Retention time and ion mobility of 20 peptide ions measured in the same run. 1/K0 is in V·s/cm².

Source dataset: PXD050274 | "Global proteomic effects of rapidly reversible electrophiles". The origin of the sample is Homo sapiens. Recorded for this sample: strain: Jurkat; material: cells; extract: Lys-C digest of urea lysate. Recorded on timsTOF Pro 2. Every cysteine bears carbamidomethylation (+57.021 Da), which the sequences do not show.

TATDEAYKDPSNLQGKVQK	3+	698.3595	20.1	0.929
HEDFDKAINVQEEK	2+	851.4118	22.1	1.056
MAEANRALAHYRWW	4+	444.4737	31.8	0.774
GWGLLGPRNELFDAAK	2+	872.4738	38.7	1.116
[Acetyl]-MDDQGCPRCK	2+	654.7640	16.8	0.934
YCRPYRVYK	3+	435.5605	16.5	0.743
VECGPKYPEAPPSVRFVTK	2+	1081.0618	27.6	1.190
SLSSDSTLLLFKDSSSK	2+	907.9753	34.7	1.172
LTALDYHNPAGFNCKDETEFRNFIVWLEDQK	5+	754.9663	47.1	0.982
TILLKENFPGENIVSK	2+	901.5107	33.9	1.141
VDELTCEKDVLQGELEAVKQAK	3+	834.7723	36.5	1.075
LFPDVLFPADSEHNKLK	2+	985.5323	36.5	1.197
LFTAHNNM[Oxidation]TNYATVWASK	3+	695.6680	30.4	0.889
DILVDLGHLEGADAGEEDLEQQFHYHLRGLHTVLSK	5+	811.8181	43.1	0.995
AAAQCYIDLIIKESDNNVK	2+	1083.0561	40.2	1.272
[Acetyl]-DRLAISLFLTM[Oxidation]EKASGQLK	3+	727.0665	44.4	0.938
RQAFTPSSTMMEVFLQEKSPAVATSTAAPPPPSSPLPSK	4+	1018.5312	39.8	1.201
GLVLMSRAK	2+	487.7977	23.1	0.871
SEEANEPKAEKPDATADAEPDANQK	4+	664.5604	16.7	0.944
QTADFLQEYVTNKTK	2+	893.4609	32.3	1.097